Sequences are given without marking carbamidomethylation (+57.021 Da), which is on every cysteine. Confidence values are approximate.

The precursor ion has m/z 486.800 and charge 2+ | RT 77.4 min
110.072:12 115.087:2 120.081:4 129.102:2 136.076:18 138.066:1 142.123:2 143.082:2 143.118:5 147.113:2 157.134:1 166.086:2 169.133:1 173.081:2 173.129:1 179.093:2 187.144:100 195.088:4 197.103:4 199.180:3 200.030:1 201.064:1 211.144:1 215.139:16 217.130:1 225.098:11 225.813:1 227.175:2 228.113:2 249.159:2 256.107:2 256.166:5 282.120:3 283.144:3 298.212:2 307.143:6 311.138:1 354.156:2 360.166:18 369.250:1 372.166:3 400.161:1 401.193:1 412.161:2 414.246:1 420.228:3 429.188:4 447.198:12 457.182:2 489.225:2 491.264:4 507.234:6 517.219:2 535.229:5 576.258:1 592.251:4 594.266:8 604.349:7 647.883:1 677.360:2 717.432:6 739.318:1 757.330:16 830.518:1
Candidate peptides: {"AAILLALCK": "90%"}
PTMs: only the fixed ones
Calculated mass: 971.5838 Da
Intensity explained: 11%
Bond coverage: 7 of 8
Protein match: RNA helicase (A0A0F7SUQ9)
Location: 536-544
Neutral mass: 971.585 Da
Order taken from the database: none
Peak labels: 115.09 a2, 129.10 y1-H2O, 143.08 b2, 147.11 y1, 256.17 b3, 307.14 y2, 369.25 b4, 420.23 y3, 491.26 y4, 604.35 y5, 717.43 y6, 830.52 y7

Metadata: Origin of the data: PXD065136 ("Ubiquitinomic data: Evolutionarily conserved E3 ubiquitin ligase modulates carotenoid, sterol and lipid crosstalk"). Sampled organism(s): Phaffia rhodozyma. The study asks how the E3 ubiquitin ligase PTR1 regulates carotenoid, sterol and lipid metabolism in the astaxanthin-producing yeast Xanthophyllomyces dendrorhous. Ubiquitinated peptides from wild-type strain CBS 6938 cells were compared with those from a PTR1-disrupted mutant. Sample details: strain: CBS 6938; material: cells; time: 12 h culture; extract: K-ε-GG ubiquitin remnant peptide enrichment. The digest was prepared with trypsin. Fragmentation by HCD; spectra measured on Q Exactive HF-X.